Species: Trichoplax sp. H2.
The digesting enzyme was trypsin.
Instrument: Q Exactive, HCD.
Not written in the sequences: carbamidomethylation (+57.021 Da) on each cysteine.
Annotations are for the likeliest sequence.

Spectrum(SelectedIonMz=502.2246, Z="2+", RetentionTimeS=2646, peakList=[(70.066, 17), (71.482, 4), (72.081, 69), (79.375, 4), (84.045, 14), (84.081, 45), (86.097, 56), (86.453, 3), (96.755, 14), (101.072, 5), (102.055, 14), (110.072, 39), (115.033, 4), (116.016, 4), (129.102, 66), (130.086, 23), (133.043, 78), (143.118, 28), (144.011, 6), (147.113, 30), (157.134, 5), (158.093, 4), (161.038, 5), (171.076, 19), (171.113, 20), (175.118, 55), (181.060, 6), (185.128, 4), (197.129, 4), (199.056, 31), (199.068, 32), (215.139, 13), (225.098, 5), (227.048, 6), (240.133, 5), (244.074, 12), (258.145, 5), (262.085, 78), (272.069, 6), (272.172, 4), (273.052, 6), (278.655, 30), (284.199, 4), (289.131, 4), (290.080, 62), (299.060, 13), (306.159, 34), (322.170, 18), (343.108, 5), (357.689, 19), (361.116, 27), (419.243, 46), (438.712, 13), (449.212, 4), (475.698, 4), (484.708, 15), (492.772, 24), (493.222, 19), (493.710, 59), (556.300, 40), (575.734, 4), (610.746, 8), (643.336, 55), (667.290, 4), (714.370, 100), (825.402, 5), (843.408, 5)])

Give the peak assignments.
[(175.118, "y1"), (306.159, "y2"), (419.243, "y3"), (556.300, "y4"), (278.655, "y4++"), (643.336, "y5"), (322.170, "y5++"), (714.370, "y6"), (357.689, "y6++"), (843.408, "y7"), (290.080, "b2"), (361.116, "b3"), (158.093, "y1-NH3"), (289.131, "y2-NH3"), (825.402, "y7-H2O"), (272.069, "b2-H2O"), (343.108, "b3-H2O"), (133.043, "a1"), (262.085, "a2"), (493.222, "precursor-H2O++"), (493.710, "precursor-NH3++"), (225.098, "internal-SH"), (84.045, "imm(E-H2O)"), (86.097, "imm(L/I)"), (102.055, "imm(E)"), (110.072, "imm(H)")]

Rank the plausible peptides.
CEASHLMR (99%)

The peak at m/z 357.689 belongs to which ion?
m/z 357.689 corresponds to y6++, i.e. the last 6 residues (ASHLMR), charge 2+.

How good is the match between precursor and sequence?
The expected m/z is 502.2260, making the error -2.9 ppm.

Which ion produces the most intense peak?
The ion observed at m/z 714.370 is y6. It represents the last 6 residues (ASHLMR), charge 1+.